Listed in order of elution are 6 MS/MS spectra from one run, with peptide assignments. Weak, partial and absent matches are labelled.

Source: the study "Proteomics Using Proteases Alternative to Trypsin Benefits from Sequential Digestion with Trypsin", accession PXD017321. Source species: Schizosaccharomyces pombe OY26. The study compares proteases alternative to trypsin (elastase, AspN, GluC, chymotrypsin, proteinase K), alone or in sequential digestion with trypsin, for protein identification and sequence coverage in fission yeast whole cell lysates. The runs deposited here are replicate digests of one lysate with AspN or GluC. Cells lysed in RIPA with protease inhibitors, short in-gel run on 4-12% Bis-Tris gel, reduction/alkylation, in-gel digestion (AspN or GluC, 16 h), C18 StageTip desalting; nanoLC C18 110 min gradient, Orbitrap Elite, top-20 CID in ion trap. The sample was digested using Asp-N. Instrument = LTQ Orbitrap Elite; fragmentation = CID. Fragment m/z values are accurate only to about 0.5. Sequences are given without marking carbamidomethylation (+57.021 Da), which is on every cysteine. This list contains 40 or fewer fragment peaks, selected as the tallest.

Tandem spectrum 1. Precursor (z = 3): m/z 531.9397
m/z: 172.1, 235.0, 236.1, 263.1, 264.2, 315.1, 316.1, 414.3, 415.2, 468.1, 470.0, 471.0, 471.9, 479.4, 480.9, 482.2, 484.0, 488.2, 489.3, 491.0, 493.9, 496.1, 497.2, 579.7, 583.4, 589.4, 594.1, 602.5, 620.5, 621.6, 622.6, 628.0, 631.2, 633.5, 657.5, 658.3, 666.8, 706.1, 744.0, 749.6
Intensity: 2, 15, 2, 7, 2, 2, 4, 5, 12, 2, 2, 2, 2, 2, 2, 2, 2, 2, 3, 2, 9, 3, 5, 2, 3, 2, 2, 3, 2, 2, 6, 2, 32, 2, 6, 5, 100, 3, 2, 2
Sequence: DFAGRSPNEMTIKK - 99%
Calculated mass: 1592.7981 Da
Cleavages seen: 5 of 13
Precursor neutral mass: 1592.797 Da
Order not fixed by the main ion series: G4-E9, T11-K14
Fragment ions:
489.3	y4
620.5	y5
631.2	y11++
666.8	y12++
493.9	y13+++
263.1	b2
316.1	b3-H2O
414.3	b8-H2O++
235.0	a2

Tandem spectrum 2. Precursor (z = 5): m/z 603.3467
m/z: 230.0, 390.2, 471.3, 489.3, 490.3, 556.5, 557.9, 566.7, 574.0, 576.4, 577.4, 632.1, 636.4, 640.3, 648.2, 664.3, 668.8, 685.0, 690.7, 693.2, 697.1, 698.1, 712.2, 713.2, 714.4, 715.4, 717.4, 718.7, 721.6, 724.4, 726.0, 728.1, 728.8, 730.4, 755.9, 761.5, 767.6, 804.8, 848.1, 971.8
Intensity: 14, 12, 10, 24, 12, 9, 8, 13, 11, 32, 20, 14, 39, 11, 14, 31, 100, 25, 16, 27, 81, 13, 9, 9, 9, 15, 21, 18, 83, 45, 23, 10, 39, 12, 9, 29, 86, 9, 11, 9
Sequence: DNLEIVKKRLNRPLTYSEKILYGHL - 90%
Calculated mass: 3011.6920 Da
Cleavages seen: 6 of 24
Precursor neutral mass: 3011.697 Da
Order not fixed by the main ion series: D1-N2, L3-E4, I5-R12, P13-E18, Y22-L25
Fragment ions:
489.3	y4
715.4	y6
767.6	y13++
848.1	y21+++
230.0	b2
724.4	b18+++

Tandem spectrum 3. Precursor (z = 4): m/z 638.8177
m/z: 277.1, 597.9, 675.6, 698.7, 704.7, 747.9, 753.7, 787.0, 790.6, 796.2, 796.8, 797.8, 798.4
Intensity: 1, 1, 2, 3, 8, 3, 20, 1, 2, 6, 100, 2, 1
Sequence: DKMEAAGLVEKPEPPRQFSFEF - 60%
Precursor neutral mass: 2551.242 Da
Fragment ions:
675.6	b18+++
704.7	b19+++
753.7	b20+++
796.8	b15++ or b21+++

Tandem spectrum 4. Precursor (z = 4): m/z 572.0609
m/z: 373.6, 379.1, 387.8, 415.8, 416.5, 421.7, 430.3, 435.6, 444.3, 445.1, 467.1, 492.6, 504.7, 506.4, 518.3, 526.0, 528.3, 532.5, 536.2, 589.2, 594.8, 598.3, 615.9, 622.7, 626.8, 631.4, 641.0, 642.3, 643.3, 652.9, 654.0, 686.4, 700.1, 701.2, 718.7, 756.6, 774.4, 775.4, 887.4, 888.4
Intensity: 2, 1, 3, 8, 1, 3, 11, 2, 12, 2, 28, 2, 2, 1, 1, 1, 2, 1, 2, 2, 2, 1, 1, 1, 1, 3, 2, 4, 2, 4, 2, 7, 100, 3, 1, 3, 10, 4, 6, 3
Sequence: DRFVAGQIPLGWDPKRYGIP - 90%
Calculated mass: 2284.2117 Da
Cleavages seen: 3 of 19
Precursor neutral mass: 2284.214 Da
Order not fixed by the main ion series: D1-Q7, P9-D13, P14-P20
Fragment ions:
415.8	y7++
700.1	y12++
467.1	y12+++
756.6	y13++
504.7	y13+++
774.4	b7
387.8	b7++
887.4	b8
444.3	b8++
642.3	y11-H2O++
775.4	b7 M+1
888.4	b8 M+1

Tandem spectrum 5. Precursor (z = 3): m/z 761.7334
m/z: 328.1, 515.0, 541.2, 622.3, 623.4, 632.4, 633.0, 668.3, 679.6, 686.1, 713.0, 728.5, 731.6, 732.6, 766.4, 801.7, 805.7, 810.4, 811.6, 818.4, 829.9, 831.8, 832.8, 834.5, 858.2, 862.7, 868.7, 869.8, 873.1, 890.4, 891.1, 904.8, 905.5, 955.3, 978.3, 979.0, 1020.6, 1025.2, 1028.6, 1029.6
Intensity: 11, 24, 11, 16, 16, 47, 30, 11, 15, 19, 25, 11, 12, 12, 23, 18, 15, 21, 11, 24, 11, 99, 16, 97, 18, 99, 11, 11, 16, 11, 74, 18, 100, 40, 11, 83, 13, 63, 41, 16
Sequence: DIVFFMGPIPEIREATPITH - 90%
Calculated mass: 2282.1769 Da
Cleavages seen: 7 of 19
Precursor neutral mass: 2282.178 Da
Order not fixed by the main ion series: D1-I2, P8-I9, P10-H20
Fragment ions:
632.4	y11++
766.4	y14++
831.8	y15++
905.5	y16++
979.0	y17++
686.1	y18+++
328.1	b3
622.3	b5
810.4	b7
1020.6	b9
728.5	y13-H2O++

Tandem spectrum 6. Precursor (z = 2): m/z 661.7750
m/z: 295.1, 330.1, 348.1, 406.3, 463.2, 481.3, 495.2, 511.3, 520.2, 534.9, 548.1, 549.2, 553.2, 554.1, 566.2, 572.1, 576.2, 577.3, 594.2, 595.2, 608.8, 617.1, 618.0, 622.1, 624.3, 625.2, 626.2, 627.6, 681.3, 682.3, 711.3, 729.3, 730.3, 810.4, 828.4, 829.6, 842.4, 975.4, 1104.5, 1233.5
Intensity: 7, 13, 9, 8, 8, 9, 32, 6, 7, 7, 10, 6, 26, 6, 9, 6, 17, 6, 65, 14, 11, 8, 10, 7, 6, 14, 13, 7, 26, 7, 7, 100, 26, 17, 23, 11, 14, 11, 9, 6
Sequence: DDSYLSFFEEA - 99%
Calculated mass: 1321.5350 Da
Cleavages seen: 7 of 10
Precursor neutral mass: 1321.535 Da
Order not fixed by the main ion series: D1-Y4
Fragment ions:
348.1	y3
495.2	y4
729.3	y6
842.4	y7
481.3	b4
594.2	b5
681.3	b6
828.4	b7
975.4	b8
1104.5	b9
1233.5	b10
330.1	y3-H2O
624.3	y5-H2O
711.3	y6-H2O
463.2	b4-H2O
576.2	b5-H2O
810.4	b7-H2O
577.3	b5-H2O M+1
595.2	b5 M+1
682.3	b6 M+1
730.3	y6 M+1